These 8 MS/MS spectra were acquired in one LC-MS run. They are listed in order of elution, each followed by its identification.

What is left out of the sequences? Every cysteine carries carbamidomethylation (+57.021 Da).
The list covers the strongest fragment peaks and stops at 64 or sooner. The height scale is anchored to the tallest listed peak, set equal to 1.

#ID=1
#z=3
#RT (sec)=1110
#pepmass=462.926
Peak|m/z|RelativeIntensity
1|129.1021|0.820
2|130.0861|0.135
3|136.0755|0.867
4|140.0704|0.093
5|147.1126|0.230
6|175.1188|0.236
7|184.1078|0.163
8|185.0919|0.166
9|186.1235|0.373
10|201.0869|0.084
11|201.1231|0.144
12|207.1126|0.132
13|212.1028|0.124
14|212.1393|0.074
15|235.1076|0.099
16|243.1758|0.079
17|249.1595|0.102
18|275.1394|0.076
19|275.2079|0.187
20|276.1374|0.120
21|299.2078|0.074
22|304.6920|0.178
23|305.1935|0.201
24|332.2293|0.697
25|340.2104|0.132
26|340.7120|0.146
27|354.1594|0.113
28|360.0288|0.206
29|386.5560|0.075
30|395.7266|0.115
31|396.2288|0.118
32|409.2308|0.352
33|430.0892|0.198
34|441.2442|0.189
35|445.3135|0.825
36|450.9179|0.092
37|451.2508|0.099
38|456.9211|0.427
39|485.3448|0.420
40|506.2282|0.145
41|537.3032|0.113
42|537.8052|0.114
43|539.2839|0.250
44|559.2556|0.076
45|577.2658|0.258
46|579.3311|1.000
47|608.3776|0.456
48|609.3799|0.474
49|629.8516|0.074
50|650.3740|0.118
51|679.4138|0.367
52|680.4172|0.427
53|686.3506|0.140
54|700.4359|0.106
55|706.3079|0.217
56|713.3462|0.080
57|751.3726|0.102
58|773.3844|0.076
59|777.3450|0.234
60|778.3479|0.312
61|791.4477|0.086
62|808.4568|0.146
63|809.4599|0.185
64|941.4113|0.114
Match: QTPTRPSPLPHR, probability 0.90
Order not shown by the fragments: P3-L9, P10-H11
Ions assigned: y1 = 175.12 | y3 = 409.23 | y10++ = 579.33 | y10+++ = 386.56 | y11++ = 629.85 | b2-H2O = 212.10 | b7-NH3 = 751.37 | precursor-H2O+++ = 456.92
Looks chimeric with: M[+15.9949]KETAEAYLGKK/3 at m/z 462.24, with y1 = 147.11 | y2 = 275.21 | b2 = 276.14 | y3 = 332.23 | y4 = 445.31 | b4 = 506.23 | b5 = 577.27 | y5 = 608.38 | y6 = 679.41 | b6 = 706.31 | b7 = 777.35 | y7 = 808.46

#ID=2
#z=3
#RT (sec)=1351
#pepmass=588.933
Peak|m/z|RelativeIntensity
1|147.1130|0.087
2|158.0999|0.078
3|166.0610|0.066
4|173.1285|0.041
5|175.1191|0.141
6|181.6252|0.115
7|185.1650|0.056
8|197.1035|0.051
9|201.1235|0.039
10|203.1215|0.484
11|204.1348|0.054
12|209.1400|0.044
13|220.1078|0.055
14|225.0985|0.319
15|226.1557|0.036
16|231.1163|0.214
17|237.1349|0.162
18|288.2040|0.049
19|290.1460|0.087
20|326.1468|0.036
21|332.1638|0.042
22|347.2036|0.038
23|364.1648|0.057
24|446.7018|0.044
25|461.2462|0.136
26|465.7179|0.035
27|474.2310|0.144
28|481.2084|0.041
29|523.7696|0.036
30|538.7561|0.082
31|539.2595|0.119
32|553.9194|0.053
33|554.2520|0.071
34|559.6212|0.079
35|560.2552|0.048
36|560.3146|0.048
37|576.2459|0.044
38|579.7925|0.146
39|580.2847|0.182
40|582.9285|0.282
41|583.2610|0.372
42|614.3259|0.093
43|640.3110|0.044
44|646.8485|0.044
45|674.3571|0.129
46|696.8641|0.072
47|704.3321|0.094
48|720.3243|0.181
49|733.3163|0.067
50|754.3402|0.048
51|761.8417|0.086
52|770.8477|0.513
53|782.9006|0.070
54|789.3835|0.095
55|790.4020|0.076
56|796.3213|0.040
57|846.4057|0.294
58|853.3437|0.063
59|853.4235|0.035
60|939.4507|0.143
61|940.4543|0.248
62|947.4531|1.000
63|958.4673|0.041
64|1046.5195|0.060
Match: SHTGERPFLCSECGK, probability 0.90
Order not shown by the fragments: S1-H2, G4-E12
Ions assigned: y1 = 147.11 | y2 = 204.13 | y3 = 364.16 | y12++ = 720.32 | y13++ = 770.85 | b2 = 225.10 | b3 = 326.15 | y13-H2O++ = 761.84 | a2 = 197.10 | precursor-H2O+++ = 582.93 | precursor-NH3+++ = 583.26
Looks chimeric with: MVTGDNVNTAR/2 at m/z 589.29, with y1 = 175.12 | b2 = 231.12 | b3 = 332.16 | y3 = 347.20 | y4 = 461.25 | y5 = 560.31 | y6 = 674.36 | y7 = 789.38 | y8 = 846.41 | y9 = 947.45 | y10 = 1046.52

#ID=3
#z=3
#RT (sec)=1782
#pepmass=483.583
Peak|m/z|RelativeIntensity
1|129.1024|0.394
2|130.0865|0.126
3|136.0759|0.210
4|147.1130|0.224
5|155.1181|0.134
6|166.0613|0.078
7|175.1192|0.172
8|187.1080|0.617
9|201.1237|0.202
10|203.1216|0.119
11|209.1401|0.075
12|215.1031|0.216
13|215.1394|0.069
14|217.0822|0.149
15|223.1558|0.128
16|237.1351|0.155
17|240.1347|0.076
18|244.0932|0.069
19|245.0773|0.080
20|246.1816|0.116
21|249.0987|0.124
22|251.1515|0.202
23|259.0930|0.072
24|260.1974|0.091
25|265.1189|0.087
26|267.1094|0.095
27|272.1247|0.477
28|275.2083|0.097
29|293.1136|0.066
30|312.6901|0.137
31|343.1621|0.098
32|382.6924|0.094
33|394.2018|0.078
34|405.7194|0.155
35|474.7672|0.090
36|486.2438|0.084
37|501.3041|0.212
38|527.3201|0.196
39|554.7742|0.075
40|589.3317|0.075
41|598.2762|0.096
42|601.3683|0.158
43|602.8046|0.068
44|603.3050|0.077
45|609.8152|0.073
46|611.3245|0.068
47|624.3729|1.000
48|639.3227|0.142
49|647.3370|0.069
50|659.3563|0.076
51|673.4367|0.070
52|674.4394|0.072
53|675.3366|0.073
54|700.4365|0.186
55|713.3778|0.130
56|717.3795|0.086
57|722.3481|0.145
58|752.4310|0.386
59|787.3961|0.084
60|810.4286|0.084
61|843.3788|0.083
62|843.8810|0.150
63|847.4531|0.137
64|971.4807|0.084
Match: VMEEITVEKNEK, probability 0.90
Order not shown by the fragments: E3-I5, T6-V7, E8-E11
Ions assigned: y1 = 147.11 | y5 = 647.34 | y7 = 847.45 | y10++ = 609.82 | y11++ = 675.34 | y1-H2O = 129.10 | y1-NH3 = 130.09 | a2 = 203.12
Looks chimeric with: DVGAPPPVSK/2 at m/z 483.77, with b2 = 215.10 | b3 = 272.12 | b4 = 343.16 | y5 = 527.32 | y6 = 624.37 | y8 = 752.43

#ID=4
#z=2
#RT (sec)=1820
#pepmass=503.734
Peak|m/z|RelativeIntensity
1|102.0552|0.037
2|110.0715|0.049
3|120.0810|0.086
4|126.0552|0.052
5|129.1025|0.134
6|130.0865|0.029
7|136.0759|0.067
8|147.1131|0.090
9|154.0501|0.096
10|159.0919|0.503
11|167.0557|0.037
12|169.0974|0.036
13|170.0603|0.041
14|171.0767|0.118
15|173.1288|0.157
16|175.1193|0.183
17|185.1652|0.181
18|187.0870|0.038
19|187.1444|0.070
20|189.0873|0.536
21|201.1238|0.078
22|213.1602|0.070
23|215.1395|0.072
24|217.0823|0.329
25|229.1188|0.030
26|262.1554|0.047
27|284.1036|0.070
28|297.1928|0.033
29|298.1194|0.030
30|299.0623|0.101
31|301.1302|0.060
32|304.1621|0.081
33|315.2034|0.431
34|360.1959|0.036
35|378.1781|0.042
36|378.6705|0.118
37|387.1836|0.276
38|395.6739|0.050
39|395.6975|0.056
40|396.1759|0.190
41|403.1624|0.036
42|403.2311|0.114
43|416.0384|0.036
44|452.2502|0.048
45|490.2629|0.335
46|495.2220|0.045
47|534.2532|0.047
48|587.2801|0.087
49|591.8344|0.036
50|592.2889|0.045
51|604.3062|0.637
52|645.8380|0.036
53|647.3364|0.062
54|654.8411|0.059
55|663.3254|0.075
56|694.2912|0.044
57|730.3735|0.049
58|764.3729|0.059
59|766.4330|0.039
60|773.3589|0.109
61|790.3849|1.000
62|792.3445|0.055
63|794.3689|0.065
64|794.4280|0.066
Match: SEWNSVER, probability 0.99
Order not shown by the fragments: S1-E2
Ions assigned: y1 = 175.12 | y2 = 304.16 | y3 = 403.23 | y4 = 490.26 | y5 = 604.31 | y6 = 790.38 | y6++ = 395.70 | b2 = 217.08 | b3 = 403.16 | y5-NH3 = 587.28 | y6-NH3 = 773.36 | y6-NH3++ = 387.18 | a2 = 189.09 | precursor-NH3++ = 495.22 | internal VE-CO = 201.12 | internal VE = 229.12 | internal WN = 301.13 | imm. E = 102.06 | imm. W = 159.09

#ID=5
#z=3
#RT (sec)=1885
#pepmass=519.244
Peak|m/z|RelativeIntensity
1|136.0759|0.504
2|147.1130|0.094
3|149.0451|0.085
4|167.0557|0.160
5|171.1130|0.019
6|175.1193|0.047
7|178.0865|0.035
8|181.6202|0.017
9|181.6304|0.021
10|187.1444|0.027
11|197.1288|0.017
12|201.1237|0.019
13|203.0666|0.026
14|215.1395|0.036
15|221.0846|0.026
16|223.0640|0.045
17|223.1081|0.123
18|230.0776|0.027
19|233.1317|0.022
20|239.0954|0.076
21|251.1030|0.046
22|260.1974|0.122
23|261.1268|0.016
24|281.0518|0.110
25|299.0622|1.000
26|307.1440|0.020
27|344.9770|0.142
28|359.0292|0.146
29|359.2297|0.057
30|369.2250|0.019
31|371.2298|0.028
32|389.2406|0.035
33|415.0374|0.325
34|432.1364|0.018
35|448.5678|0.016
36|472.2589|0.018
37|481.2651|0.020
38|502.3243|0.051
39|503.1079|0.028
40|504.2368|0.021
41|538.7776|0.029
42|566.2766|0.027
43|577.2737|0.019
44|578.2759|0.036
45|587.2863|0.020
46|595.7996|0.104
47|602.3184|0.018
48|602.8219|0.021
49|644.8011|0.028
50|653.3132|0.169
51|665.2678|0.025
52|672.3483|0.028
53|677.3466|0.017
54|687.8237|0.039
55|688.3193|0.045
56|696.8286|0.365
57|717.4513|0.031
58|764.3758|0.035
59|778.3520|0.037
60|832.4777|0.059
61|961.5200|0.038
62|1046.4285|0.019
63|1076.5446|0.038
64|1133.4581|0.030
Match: YSDNDEDSKIELK, probability 0.99
Order not shown by the fragments: S8-K9
Ions assigned: y1 = 147.11 | y2 = 260.20 | y3 = 389.24 | y4 = 502.32 | y6 = 717.45 | y6++ = 359.23 | y7 = 832.48 | y8 = 961.52 | y8++ = 481.27 | y9 = 1076.54 | y9++ = 538.78 | y10++ = 595.80 | y11++ = 653.31 | y12++ = 696.83 | b2 = 251.10 | y3-H2O = 371.23 | y8-H2O++ = 472.26 | y10-NH3++ = 587.29 | y11-NH3++ = 644.80 | y12-H2O++ = 687.82 | y12-NH3++ = 688.32 | a2 = 223.11 | internal SD = 203.07 | internal DN = 230.08 | internal SDND = 432.14 | imm. Y = 136.08

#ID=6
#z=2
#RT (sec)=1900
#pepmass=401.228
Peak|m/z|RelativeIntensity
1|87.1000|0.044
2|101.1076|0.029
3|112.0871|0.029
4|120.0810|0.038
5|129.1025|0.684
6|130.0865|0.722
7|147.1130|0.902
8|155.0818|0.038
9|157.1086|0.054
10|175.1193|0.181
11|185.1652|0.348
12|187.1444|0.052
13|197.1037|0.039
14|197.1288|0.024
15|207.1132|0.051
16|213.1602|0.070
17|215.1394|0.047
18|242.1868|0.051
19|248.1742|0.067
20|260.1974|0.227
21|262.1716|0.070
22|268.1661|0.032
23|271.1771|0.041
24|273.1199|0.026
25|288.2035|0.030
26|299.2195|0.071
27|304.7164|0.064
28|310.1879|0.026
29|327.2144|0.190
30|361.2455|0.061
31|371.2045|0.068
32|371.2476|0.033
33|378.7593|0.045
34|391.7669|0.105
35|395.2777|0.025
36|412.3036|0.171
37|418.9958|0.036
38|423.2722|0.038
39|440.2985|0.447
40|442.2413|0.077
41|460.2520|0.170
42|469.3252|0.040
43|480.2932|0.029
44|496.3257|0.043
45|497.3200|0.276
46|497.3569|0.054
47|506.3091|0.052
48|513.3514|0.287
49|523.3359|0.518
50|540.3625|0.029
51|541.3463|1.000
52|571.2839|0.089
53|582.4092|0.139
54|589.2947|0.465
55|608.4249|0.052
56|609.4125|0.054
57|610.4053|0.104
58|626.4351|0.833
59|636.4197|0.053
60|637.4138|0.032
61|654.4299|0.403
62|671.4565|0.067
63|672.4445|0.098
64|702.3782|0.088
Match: VIEGLDR, probability 0.90
Order not shown by the fragments: G4-D6
Ions assigned: y1 = 175.12 | y4 = 460.25 | y5 = 589.29 | y6 = 702.38 | b2 = 213.16 | y1-H2O = 157.11 | y2-NH3 = 273.12 | y4-H2O = 442.24 | y5-H2O = 571.28 | a2 = 185.17 | imm. R-NH3 = 112.09

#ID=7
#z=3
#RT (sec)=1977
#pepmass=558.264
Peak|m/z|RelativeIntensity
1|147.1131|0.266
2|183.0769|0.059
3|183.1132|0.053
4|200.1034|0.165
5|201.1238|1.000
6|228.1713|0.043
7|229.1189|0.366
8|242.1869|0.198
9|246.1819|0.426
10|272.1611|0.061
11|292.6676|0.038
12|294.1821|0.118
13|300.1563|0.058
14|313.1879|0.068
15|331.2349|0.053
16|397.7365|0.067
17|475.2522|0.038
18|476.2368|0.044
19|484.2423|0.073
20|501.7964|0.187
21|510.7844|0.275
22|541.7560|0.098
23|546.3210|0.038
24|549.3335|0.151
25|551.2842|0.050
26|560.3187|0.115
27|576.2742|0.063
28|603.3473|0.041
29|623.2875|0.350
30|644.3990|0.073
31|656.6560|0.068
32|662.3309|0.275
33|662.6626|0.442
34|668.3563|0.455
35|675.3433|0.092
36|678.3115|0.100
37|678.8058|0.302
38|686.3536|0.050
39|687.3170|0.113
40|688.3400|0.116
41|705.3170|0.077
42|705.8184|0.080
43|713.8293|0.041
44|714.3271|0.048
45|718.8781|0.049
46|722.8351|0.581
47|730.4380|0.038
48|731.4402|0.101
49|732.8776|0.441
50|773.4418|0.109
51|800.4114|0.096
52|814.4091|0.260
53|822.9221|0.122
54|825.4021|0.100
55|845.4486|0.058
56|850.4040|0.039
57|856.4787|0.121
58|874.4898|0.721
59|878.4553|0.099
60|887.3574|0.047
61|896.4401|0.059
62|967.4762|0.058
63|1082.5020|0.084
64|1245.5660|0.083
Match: DLAQYDAAHHQEFK, probability 0.99
Order not shown by the fragments: D1-L2, Q11-E12
Ions assigned: y1 = 147.11 | y2 = 294.18 | y4 = 551.28 | y5 = 688.34 | y6 = 825.40 | y7 = 896.44 | y8 = 967.48 | y8++ = 484.24 | y9 = 1082.50 | y9++ = 541.76 | y10 = 1245.57 | y10++ = 623.29 | y11++ = 687.32 | y12++ = 722.84 | b2 = 229.12 | b3 = 300.16 | y11-H2O++ = 678.31 | y11-NH3++ = 678.81 | y12-H2O++ = 713.83 | y12-NH3++ = 714.33 | a2 = 201.12 | a3 = 272.16 | internal AQ = 200.10 | internal LAQ = 313.19
Looks chimeric with: LKTEAEIALK/2 at m/z 558.34, with b2 = 242.19 | y3 = 331.23 | y6 = 644.40 | y7 = 773.44 | b8 = 856.48 | y8 = 874.49

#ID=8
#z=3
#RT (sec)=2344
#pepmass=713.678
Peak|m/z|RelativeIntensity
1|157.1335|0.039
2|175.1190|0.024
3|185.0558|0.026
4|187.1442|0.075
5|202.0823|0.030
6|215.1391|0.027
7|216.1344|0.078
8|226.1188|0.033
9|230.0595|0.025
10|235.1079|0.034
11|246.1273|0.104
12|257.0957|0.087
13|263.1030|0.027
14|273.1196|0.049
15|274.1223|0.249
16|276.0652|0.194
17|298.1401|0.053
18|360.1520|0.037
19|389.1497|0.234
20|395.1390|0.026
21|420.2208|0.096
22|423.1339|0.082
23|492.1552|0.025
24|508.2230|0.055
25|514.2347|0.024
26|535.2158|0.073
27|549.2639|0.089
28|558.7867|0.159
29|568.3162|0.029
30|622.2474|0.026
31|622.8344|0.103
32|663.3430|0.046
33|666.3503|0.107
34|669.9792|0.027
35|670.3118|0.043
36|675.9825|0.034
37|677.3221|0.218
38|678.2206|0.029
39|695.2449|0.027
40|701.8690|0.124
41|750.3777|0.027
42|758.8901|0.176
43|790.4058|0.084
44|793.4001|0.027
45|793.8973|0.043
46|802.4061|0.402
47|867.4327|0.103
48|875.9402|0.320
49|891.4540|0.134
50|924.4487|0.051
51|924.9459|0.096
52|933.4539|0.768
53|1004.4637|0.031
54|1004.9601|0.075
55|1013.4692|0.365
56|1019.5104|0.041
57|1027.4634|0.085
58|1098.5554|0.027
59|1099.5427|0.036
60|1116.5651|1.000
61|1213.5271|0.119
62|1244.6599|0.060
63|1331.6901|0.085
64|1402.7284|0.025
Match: ICDFSNASKPQTIQESTGR, probability 0.99
Order not shown by the fragments: S16-G18
Ions assigned: y1 = 175.12 | y4 = 420.22 | y5 = 549.26 | y6 = 677.32 | y7 = 790.41 | y8 = 891.45 | y9 = 1019.51 | y10 = 1116.57 | y10++ = 558.79 | y11 = 1244.66 | y11++ = 622.83 | y12 = 1331.69 | y12++ = 666.35 | y13 = 1402.73 | y13++ = 701.87 | y14++ = 758.89 | y15++ = 802.41 | y16++ = 875.94 | y17++ = 933.45 | y18++ = 1013.47 | y18+++ = 675.98 | b2 = 274.12 | b3 = 389.15 | y10-H2O = 1098.56 | y10-NH3 = 1099.54 | y14-NH3++ = 750.38 | y15-H2O++ = 793.40 | y15-NH3++ = 793.90 | y16-NH3++ = 867.43 | y17-H2O++ = 924.45 | y17-NH3++ = 924.95 | y18-H2O++ = 1004.46 | y18-NH3++ = 1004.96 | a2 = 246.13 | internal TI-CO = 187.14 | internal SN = 202.08 | internal TI = 215.14 | internal SK = 216.13 | internal PQ = 226.12 | internal FS = 235.11 | internal DF = 263.10 | internal SNA = 273.12 | internal CD = 276.07 | internal SNAS = 360.15 | internal CDF = 423.13

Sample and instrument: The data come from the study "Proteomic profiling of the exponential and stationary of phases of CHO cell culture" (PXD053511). The sample was sourced from Cricetulus griseus. Experimental condition: strain: CHO-K1GS (non-antibody producing); material: cell pellet; medium: CD FortiCHO with 4 mM L-glutamine; treatment: cycloheximide before harvest; dose: 100 µg/ml for 5 min; time: 96 h (exponential phase). Protein cleavage by trypsin. Tandem mass spectra were obtained on Orbitrap Eclipse by means of HCD fragmentation.